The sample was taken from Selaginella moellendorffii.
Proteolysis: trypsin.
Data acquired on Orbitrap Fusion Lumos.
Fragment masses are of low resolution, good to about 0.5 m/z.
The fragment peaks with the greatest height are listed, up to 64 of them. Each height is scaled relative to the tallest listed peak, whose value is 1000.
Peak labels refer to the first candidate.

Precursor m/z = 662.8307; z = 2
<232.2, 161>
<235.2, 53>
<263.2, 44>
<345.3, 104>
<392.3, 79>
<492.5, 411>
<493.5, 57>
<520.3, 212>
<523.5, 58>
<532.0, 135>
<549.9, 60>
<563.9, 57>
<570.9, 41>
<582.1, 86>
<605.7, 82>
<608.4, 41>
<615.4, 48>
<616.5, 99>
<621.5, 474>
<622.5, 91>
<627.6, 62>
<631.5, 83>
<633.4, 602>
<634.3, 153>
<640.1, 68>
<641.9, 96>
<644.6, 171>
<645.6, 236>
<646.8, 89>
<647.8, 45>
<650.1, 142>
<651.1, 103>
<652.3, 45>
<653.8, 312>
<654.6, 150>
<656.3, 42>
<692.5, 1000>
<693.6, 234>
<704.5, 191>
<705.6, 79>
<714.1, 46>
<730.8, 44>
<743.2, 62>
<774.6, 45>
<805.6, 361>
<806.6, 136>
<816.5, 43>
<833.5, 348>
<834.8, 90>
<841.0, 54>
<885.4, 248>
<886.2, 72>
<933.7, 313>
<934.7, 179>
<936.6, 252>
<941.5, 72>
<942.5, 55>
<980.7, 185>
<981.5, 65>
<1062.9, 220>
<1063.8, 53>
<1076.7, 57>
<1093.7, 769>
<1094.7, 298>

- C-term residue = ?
  R (arginine).

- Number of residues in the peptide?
  The peptide is 11 residues long.

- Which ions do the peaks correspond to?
  y6 692.5, b9 1093.7, b5 633.4, y5 621.5, y4 492.5, y7 805.6, b7 833.5, y8 933.7, prec-H2O^2 653.8, b9 13C 1094.7, y6 13C 693.6, b4 520.3, b6 704.5, b8 980.7, y8 13C 934.7, y2 232.2, b5 13C 634.3, y7 13C 806.6, y9^2 532.0, y3 345.3, b5-NH3 616.5, y5 13C 622.5, y10^2 605.7, b3 392.3, b6 13C 705.6, b8 13C 981.5, y4 13C 493.5, b9-NH3 1076.7, a2 235.2, b5-H2O 615.4, b2 263.2, b7-NH3 816.5

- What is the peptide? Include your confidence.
  1. DFEQIAEFLGR - confident, 99%

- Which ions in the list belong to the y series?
  y2, y3, y4, y5, y6, y7, y8, y9 and y10.

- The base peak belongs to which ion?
  The peak at m/z 692.5 comes from y6, that is, the last 6 residues (AEFLGR), charge 1+.

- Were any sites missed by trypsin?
  Missed cleavages: none.